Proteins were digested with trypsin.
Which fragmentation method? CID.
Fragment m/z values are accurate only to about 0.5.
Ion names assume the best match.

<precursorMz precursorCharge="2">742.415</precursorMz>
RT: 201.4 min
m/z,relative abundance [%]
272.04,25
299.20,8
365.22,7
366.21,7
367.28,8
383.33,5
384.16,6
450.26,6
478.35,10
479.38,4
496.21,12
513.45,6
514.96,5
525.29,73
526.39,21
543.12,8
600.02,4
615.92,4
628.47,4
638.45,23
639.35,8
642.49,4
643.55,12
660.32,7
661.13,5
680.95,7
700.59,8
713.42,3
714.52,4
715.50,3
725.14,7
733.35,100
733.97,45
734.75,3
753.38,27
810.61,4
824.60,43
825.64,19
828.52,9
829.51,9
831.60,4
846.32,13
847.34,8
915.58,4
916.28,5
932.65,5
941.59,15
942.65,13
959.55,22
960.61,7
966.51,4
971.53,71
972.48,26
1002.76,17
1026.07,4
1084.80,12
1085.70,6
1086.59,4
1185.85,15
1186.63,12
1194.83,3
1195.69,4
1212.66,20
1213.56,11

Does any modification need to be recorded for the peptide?
The answer is no.

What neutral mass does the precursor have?
1482.815 Da, which is the difference m/z − 1.00728 multiplied by 2.

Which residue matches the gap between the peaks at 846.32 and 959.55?
Between the peaks lies a gap of 113.23, matching leucine or isoleucine (L/I), for which the residue mass is 113.08.

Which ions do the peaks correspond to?
272.04 is y2 +PR | 525.29 is y5 +PGV | 638.45 is y6 +L | 753.38 is y7 +D | 824.60 is y8 +A | 971.53 is y9 +F | 1084.80 is y10 +L | 543.12 is y10(2+) | 1185.85 is y11 +T | 299.20 is b3 +QGI | 513.45 is b5 +TL | 660.32 is b6 +F | 846.32 is b8 +AD | 959.55 is b9 +L | 1212.66 is b12 +PGV | 383.33 is b4-17 | 496.21 is b5-17 | 642.49 is b6-18 | 713.42 is b7-18 | 714.52 is b7-17 | 828.52 is b8-18 | 829.51 is b8-17 | 941.59 is b9-18 | 1195.69 is b12-17 | 733.35 is prec-18(2+) | 526.39 is y5+i | 639.35 is y6+i | 825.64 is y8+i | 847.34 is b8+i | 960.61 is b9+i | 972.48 is y9+i | 1085.70 is y10+i | 1213.56 is b12+i

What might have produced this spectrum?
QGITLFADLPGVPR, secure, 99%

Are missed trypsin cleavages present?
No missed sites.

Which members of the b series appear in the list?
b3, b5, b6, b8, b9 and b12.

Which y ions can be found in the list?
y2, y5, y6, y7, y8, y9, y10 and y11.

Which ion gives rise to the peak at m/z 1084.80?
m/z 1084.80 is due to y10, that is, the last 10 residues (LFADLPGVPR), charge 1+.